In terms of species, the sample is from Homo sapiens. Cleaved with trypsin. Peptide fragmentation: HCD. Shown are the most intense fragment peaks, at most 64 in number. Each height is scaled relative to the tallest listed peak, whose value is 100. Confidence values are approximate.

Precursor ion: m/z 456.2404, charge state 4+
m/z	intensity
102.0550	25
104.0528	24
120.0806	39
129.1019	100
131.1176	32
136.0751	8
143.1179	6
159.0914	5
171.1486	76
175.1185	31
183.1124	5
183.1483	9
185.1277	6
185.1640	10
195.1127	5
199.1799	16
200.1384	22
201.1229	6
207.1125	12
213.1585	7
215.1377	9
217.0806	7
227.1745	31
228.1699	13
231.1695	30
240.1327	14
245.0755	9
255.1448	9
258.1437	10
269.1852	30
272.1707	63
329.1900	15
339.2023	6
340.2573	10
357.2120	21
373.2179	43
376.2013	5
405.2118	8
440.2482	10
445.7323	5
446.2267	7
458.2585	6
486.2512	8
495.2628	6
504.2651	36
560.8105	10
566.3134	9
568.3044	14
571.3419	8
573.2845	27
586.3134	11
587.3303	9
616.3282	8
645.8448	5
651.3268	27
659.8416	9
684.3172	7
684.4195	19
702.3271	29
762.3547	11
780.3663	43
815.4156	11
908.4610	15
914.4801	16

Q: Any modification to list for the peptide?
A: None to report.

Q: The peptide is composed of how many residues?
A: Its length is 15 residues.

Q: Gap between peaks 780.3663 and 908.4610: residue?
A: The separation is 128.0947, consistent with lysine (K) at residue mass 128.0950.

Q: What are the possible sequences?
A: KEVTDEIVKEFMTPR
Est. probability: 99%

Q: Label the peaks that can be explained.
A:
102.0550 imm. E
104.0528 imm. M
120.0806 imm. F
175.1185 y1
183.1124 internal VT-H2O
185.1640 internal IV-CO
201.1229 internal VT
213.1585 internal IV
217.0806 internal TD
228.1699 internal VK
240.1327 b2-H2O
245.0755 internal DE
255.1448 y2-NH3
258.1437 b2
272.1707 y2
339.2023 b3-H2O
357.2120 b3
373.2179 y3
405.2118 internal KEF
440.2482 b4-H2O
445.7323 y7-H2O^2+
446.2267 y7-NH3^2+
458.2585 b4
486.2512 y4-H2O
495.2628 y8-H2O^2+
560.8105 y9^2+
573.2845 b5
586.3134 b10^2+
616.3282 y10-H2O^2+
651.3268 y5
659.8416 b11^2+
684.3172 b6-H2O
702.3271 b6
762.3547 y6-H2O
780.3663 y6
815.4156 b7
908.4610 y7
914.4801 b8

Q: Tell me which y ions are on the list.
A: y1, y2, y3, y5, y6, y7 and y9.